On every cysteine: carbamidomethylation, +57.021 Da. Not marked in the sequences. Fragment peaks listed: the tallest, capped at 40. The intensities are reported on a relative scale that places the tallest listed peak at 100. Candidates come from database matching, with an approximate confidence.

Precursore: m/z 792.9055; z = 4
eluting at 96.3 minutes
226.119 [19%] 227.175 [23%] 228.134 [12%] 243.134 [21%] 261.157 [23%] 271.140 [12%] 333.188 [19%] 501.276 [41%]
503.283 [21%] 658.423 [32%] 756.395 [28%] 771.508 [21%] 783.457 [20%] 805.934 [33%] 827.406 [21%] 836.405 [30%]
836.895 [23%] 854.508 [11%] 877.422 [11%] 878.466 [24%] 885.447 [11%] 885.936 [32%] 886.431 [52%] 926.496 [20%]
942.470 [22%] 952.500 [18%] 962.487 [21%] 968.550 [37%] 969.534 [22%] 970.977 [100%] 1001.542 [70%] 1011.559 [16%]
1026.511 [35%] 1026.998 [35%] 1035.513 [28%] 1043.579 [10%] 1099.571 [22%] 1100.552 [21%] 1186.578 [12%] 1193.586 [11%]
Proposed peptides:
#1 LKLEAELGNMQGLVEDFKNKYEDEINK as its M+1 isotope (prob. 0.90)
Modifications: none | Explained intensity: 44% | Bond coverage: 9 of 26 | Protein: Keratin, type II cytoskeletal 8 (KRT8, P05787) | Protein positions: 159-185 | Taxon: Homo sapiens | Neutral mass: 3167.593 Da (M+1 peak) | Order not fixed by the main ion series: L1-G8, E15-D23, E24-I25, N26-K27
Matched peaks:
- 261.16: y2
- 503.28: y4
- 827.41: y13-18^2
- 836.41: y13^2
- 854.51: b8
- 877.42: y14-17^2
- 885.94: y14^2
- 886.43: y14^2 M+1
- 942.47: y15^2
- 962.49: y16-17^2
- 968.55: b9
- 970.98: y16^2
- 1026.51: y17-17^2
- 1099.57: b10
- 1100.55: y18^2

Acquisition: Source species: Homo sapiens. Conditions of this sample: material: lung tissue; clinical group: adjacent non-malignant lung tissue; method: nanoLC-MS/MS, Q Exactive Plus, data-dependent, label-free. The protease used was trypsin. Spectra were acquired by HCD fragmentation.